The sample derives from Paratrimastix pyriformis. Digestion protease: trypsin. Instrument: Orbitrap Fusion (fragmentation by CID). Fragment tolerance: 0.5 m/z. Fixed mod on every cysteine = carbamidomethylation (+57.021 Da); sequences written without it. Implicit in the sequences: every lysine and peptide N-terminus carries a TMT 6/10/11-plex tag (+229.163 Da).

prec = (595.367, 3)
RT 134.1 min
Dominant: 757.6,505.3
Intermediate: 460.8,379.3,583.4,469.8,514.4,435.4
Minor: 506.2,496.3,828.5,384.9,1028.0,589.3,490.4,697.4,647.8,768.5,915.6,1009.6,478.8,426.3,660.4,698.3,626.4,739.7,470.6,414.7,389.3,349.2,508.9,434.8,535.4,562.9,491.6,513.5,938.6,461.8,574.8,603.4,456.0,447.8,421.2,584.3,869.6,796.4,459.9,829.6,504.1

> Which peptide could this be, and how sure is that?
LLGLAATSAPGLTTLR
P(correct): 0.99

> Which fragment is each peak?
379.3 y7^2
389.3 y3
414.7 y8^2
435.4 b7^2
469.8 b8-18^2
478.8 b8^2
490.4 y4
496.3 b3-17
505.3 b9-18^2
508.9 y10^2
514.4 b9^2
562.9 b10^2
626.4 b4
647.8 b12^2
660.4 y6
697.4 b5
698.3 b5 M+1
757.6 y7
768.5 b6
828.5 y8
829.6 y8 M+1
915.6 y9
1009.6 b9-18

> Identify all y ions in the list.
y3, y4, y6, y7, y8, y9 and y10.

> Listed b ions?
b4, b5, b6, b7, b8, b9, b10 and b12.